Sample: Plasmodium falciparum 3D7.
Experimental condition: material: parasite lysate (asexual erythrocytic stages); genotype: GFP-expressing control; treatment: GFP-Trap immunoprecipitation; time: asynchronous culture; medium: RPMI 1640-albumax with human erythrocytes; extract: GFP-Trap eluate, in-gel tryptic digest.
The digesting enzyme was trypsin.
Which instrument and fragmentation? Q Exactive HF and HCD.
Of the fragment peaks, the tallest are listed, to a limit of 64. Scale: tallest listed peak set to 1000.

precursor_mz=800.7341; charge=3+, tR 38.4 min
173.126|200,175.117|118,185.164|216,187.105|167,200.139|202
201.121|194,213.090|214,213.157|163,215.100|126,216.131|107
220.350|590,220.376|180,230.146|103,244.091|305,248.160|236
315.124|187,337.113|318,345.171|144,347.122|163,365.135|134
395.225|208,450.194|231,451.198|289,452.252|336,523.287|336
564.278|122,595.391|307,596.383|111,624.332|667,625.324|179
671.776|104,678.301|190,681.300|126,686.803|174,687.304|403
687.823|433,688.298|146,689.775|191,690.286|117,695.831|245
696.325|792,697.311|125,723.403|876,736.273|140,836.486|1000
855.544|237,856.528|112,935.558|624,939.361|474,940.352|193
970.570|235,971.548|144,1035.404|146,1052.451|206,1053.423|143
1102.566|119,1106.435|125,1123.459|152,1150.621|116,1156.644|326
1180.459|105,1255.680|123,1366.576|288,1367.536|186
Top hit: VSGSNTYDDLAGADVVIVTAGFTK (99%)
PTMs: none; Elemental formula: C105H166N26O38; Error: -2.1 ppm; Matched intensity: 37%; Bond coverage: 12 of 23; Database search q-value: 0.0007; Observed mass: 2399.180 Da; Order not fixed by the main ion series: V1-S2, G3-D9, A11-D14, T23-K24
Peaks accounted for:
y2	248.160
y3	395.225
y4	452.252
y5	523.287
y6	624.332
y7	723.403
y8	836.486
y9	935.558
b2	187.105
b9	939.361
b10	1052.451
b14	1366.576
y2-H2O	230.146
a3	216.131
GAD internal	244.091